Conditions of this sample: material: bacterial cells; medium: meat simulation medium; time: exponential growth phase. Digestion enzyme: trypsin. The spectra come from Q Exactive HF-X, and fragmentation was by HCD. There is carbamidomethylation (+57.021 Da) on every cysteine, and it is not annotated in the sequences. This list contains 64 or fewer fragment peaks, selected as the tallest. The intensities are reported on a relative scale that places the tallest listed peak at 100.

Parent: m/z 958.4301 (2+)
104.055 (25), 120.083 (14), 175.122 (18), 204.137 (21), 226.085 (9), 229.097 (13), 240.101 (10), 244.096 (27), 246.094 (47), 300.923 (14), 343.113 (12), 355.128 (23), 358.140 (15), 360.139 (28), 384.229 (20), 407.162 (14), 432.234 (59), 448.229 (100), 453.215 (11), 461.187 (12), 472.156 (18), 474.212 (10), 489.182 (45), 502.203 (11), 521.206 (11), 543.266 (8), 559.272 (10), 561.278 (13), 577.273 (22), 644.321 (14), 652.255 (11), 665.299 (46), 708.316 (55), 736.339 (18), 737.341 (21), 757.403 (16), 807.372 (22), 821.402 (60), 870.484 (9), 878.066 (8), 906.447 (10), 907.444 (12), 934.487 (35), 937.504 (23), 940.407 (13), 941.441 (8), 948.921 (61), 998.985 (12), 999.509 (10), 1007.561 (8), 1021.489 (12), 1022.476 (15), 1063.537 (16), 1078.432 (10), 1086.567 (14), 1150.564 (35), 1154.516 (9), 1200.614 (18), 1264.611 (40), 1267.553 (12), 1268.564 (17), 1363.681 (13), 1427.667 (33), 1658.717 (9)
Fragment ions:
m/z 104.055: imm M
m/z 204.137: y2
m/z 226.085: int. NE-H2O
m/z 229.097: int. NN
m/z 244.096: int. NE
m/z 246.094: b2
m/z 343.113: b3-NH3
m/z 358.140: int. NNE
m/z 360.139: b3
m/z 407.162: int. NEY
m/z 432.234: y4
m/z 461.187: a4
m/z 472.156: b4-NH3
m/z 489.182: b4
m/z 521.206: int. NNEY
m/z 543.266: y5-H2O
m/z 561.278: y5
m/z 644.321: y6-CH4SO
m/z 652.255: b5
m/z 708.316: y6
m/z 757.403: y7-CH4SO
m/z 821.402: y7
m/z 870.484: y8-CH4SO
m/z 934.487: y8
m/z 1063.537: y9
m/z 1078.432: b9-NH3
m/z 1086.567: y10-CH4SO
m/z 1150.564: y10
m/z 1200.614: y11-CH4SO
m/z 1264.611: y11
m/z 1363.681: y12-CH4SO
m/z 1427.667: y12
Matches: {"MNNEYNSEIIM(+15.99)EPMGK": "55%", "MNNEYNSEIIMEPM(+15.99)GK": "40%"}
Protein match: Peptide chain release factor 3 (prfC, A0A1D2K1X5)
Location: 453-468
Probably mixed in: QQDFQNMDVAAPDYDR (2+, m/z 956.92): y1 175.122, y3 453.215, y5 665.299, y6 736.339, y7 807.372, y8 906.447